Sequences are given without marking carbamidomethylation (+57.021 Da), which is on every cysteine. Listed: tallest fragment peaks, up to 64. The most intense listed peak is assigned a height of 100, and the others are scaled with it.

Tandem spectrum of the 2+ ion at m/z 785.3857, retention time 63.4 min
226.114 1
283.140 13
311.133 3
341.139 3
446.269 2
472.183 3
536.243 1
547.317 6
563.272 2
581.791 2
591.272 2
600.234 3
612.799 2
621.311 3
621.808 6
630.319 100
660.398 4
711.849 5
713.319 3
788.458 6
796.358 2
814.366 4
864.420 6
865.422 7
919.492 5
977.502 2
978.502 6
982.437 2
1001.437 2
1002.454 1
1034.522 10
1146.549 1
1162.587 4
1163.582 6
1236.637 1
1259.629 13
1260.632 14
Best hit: FYPQDMQLTWLK, 0.99
Molecular formula: C75H108N16O19S | Error: -8.2 ppm | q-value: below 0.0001 | Neutral mass: 1568.757 Da | Order not shown by the fragments: W10-K12
What each peak is:
226.114 1 internal-PQ
283.140 13 a2
311.133 3 b2
341.139 3 internal-PQD
446.269 2 y3
472.183 3 internal-PQDM
536.243 1 b4
547.317 6 y4
563.272 2 unassigned
581.791 2 y9++
591.272 2 unassigned
600.234 3 internal-PQDMQ
612.799 2 unassigned
621.311 3 y10-H2O++
621.808 6 y10-NH3++
630.319 100 y10++
660.398 4 y5
711.849 5 y11++
713.319 3 internal-PQDMQL
788.458 6 y6
796.358 2 unassigned
814.366 4 unassigned
864.420 6 unassigned
865.422 7 unassigned
919.492 5 y7
977.502 2 unassigned
978.502 6 unassigned
982.437 2 unassigned
1001.437 2 unassigned
1002.454 1 unassigned
1034.522 10 y8
1146.549 1 unassigned
1162.587 4 y9
1163.582 6 y9 13C
1236.637 1 unassigned
1259.629 13 y10
1260.632 14 y10 13C

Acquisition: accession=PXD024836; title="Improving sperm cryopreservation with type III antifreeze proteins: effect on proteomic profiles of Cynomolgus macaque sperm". Recorded for this sample: organism: Macaca fascicularis; material: sperm. Protease used: trypsin. MS used: timsTOF Pro.